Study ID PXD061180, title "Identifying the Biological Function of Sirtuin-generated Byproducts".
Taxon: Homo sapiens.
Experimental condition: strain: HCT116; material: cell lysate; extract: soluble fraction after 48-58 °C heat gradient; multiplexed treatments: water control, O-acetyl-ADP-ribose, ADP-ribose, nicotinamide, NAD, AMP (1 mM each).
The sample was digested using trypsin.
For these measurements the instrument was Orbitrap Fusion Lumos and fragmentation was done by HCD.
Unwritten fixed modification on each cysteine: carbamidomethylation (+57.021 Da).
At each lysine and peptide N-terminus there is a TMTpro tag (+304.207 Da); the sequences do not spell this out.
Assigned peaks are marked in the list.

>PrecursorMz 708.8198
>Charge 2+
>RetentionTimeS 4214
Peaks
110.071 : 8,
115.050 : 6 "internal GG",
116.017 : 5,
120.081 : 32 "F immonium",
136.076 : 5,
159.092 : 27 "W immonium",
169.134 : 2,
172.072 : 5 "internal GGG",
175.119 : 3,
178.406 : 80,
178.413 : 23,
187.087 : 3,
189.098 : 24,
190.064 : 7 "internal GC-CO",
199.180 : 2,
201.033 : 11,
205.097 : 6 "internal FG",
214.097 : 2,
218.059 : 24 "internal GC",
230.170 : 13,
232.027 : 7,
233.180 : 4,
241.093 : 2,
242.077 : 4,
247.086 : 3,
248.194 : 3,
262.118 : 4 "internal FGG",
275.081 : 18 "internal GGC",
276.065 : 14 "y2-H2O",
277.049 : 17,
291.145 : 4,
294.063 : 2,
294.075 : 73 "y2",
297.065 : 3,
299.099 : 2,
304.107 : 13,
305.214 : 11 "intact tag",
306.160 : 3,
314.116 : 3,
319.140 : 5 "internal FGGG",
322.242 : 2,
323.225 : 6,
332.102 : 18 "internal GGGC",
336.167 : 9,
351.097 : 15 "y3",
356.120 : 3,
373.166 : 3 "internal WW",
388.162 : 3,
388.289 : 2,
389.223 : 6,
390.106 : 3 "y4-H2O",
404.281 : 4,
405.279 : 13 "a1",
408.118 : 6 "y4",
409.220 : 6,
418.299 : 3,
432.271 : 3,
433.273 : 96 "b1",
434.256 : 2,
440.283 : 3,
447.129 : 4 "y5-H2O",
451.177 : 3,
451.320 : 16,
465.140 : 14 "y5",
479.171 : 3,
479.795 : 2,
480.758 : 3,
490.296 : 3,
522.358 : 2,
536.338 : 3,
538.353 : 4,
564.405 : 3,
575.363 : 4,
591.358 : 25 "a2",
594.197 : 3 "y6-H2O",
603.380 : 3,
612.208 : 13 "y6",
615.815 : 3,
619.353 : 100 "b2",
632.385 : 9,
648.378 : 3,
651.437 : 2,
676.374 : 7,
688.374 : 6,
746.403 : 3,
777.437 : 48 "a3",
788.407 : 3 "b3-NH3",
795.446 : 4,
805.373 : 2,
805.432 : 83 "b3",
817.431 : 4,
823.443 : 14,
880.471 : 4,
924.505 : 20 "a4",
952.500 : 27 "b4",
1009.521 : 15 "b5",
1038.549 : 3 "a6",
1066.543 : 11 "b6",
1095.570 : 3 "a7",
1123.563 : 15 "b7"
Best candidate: QWWFGGGCD
Estimated probability: 99%
Molecular formula: C59[13C]7H86N14[15N]2O17S
Matched intensity: 65%
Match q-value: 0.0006
Protein match: Oxygen-dependent coproporphyrinogen-III oxidase, mitochondrial (CPOX, P36551)
Protein positions: 274-282
Protein's organism: Homo sapiens
Precursor neutral mass: 1415.625 Da
Peptide ends: one end was not made by the enzyme
Order taken from the database: C8-D9